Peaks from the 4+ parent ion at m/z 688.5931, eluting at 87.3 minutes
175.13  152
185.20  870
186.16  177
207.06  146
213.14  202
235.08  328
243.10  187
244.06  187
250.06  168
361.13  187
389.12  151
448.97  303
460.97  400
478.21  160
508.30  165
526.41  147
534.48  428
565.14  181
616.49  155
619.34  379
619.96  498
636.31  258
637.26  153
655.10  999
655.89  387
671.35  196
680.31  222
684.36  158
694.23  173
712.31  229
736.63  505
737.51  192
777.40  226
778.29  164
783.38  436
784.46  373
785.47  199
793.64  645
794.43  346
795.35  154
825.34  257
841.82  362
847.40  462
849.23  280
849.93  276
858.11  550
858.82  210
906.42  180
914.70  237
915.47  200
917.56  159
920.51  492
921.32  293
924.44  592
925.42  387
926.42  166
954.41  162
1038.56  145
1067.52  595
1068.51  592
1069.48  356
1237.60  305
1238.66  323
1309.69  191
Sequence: VIPHDQSFIENYAGIFHFQFWR (firm)
Monoisotopic mass: 2750.3394 Da; Error: +1.4 ppm; Matched intensity: 51%; Protein: Calpain-3 (CAPN3, P20807); Protein positions: 148-169; Species: Homo sapiens; Order not fixed by the main ion series: V1-I2, P3-S7, G14-I15
Assignments:
175.13 y1
185.20 a2
213.14 b2
361.13 y2
389.12 b7++
460.97 y6++
508.30 y3
534.48 y7++
636.31 y4
655.10 y10++
684.36 precursor-H2O++++
736.63 y11++
777.40 b7
783.38 y5
793.64 y12++
847.40 y20+++
858.11 y13++
906.42 b8-H2O
914.70 y14++
920.51 y6
921.32 y6 13C
924.44 b8
925.42 b8 13C
1067.52 y7
1237.60 y9

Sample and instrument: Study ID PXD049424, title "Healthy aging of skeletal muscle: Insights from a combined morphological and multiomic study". Species of origin: Homo sapiens. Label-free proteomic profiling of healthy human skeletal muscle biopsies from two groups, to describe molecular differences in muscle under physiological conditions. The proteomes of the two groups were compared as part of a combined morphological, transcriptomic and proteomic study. Sample conditions: material: skeletal muscle biopsy; clinical group: healthy (no neuromuscular disorder); extract: whole tissue protein lysate, tryptic digest. Protein digestion was performed with trypsin. Instrument: Orbitrap Fusion Lumos, HCD. Fragment masses are of low resolution, good to about 0.5 m/z.